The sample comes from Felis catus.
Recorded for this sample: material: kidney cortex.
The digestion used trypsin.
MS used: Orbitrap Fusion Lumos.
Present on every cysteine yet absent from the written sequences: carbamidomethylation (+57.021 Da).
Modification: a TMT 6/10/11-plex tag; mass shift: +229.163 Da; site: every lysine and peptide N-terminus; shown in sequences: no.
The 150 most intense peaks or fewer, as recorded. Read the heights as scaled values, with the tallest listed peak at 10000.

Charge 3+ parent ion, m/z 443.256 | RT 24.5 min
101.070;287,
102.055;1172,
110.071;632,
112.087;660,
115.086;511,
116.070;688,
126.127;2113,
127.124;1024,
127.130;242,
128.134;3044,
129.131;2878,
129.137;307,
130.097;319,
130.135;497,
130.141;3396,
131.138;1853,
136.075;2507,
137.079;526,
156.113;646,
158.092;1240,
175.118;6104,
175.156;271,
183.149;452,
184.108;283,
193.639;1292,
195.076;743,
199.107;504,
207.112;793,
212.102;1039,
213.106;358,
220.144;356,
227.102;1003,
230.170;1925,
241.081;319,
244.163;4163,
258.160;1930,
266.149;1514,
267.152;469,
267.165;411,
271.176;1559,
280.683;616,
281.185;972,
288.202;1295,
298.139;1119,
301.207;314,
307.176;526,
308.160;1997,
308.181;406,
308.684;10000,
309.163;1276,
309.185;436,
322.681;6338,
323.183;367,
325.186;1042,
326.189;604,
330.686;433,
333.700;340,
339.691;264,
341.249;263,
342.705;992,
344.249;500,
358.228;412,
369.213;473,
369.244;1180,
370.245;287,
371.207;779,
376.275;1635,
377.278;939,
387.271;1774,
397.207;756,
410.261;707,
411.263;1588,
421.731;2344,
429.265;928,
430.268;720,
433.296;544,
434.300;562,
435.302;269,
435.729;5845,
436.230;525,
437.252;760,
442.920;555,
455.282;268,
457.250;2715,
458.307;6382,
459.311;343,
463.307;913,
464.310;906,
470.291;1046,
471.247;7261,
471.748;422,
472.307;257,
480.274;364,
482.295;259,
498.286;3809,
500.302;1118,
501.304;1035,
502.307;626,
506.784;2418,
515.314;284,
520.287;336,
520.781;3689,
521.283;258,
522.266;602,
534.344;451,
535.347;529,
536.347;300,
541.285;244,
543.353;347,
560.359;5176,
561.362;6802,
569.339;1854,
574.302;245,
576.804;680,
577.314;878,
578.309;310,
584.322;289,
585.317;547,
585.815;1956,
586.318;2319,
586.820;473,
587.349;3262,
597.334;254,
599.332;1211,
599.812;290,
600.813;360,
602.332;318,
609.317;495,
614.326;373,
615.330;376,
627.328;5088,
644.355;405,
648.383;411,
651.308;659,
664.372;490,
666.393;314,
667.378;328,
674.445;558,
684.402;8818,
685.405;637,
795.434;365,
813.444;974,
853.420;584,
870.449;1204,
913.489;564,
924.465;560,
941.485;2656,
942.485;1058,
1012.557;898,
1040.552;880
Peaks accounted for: 175.118 [y1 +R] | 288.202 [y2 +L] | 387.271 [y3 +V] | 458.307 [y4 +A] | 587.349 [y5 +E] | 684.402 [y6 +P] | 342.705 [y6++] | 813.444 [y7 +E] | 193.639 [b1++ +R] | 515.314 [b2 +E] | 258.160 [b2++] | 644.355 [b3 +E] | 322.681 [b3++] | 371.207 [b4++ +P] | 870.449 [b5 +E] | 435.729 [b5++] | 941.485 [b6 +A] | 471.247 [b6++] | 1040.552 [b7 +V] | 520.781 [b7++] | 158.092 [y1-NH3] | 271.176 [y2-NH3] | 569.339 [y5-H2O] | 666.393 [y6-H2O] | 667.378 [y6-NH3] | 333.700 [y6-H2O++] | 795.434 [y7-H2O] | 498.286 [b2-NH3] | 627.328 [b3-NH3] | 853.420 [b5-NH3] | 924.465 [b6-NH3] | 913.489 [a6] | 1012.557 [a7] | 437.252 [precursor-H2O+++] | 199.107 [EP-CO internal] | 227.102 [EP internal] | 298.139 [PEA internal] | 397.207 [PEAV internal] | 102.055 [imm E] | 112.087 [imm R-NH3] | 230.170 [cleaved tag] | 126.127 [reporter ion] | 127.124 [reporter ion] | 127.130 [reporter ion] | 128.134 [reporter ion] | 129.131 [reporter ion] | 129.137 [reporter ion] | 130.135 [reporter ion] | 130.141 [reporter ion] | 131.138 [reporter ion] | 323.183 [b3++ 13C] | 436.230 [b5++ 13C] | 459.311 [y4 13C] | 471.748 [b6++ 13C] | 521.283 [b7++ 13C] | 685.405 [y6 13C] | 942.485 [b6 13C]
Sequence: REEPEAVLR
Est. probability: 99%
Other possibilities: none close
Molecular formula: C54[13C]4H99N16[15N]O18 | Calculated monoisotopic mass: 1326.7459 Da | Matched intensity: 54% | Bond coverage: 8 of 8 | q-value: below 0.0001 | Organism: Felis catus | Residues whose order the peaks leave open: none